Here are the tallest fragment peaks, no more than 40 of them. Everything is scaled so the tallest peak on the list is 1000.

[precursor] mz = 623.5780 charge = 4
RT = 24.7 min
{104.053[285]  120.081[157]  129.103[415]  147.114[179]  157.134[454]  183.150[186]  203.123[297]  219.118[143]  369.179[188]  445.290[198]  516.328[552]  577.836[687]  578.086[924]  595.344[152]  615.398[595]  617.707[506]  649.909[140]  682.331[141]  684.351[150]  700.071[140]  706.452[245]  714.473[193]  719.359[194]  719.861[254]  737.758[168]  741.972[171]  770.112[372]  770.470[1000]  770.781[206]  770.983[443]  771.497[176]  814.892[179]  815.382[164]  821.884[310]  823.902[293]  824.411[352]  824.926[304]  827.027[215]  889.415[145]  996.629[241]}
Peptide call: MVNIAM[Oxidation]HGHNPVLSEMVVAAARK
How sure: 40%
Could also be: M[Oxidation]VNIAMHGHNPVLSEMVVAAARK 35%; MVNIAMHGHNPVLSEM[Oxidation]VVAAARK 15%
The fragments leave the site open.
From protein: Carbon monoxide dehydrogenase (DEACI_1305, A0A8S0WZ83)
Location: 274-296
Protein's organism: Acididesulfobacillus acetoxydans
Precursor neutral mass: 2490.283 Da
Fragment matches for the leading candidate:
imm M: 104.053
y(1)-H2O: 129.103
y(1): 147.114
a(2): 203.123
y(4): 445.290
y(5): 516.328
y(6): 615.398
y(7): 714.473
b(15)-H2O++: 814.892
b(15)-NH3++: 815.382
b(15)++: 823.902
b(15)++ 13C: 824.411
b(16)++: 889.415

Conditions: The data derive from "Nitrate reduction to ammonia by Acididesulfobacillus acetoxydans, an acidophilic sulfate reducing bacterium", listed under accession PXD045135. The sample analysed here came from Acididesulfobacillus acetoxydans. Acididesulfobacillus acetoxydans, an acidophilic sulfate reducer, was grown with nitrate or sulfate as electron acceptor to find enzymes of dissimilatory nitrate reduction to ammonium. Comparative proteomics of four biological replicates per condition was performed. Sample details: strain: DSM 29876; material: cells; medium: anoxic basal medium with glycerol and yeast extract; time: mid-exponential phase; treatment: sulfate as electron acceptor (20 mM sulfate). The proteins were cleaved with trypsin. Recorded with HCD fragmentation (instrument: Orbitrap Exploris 480).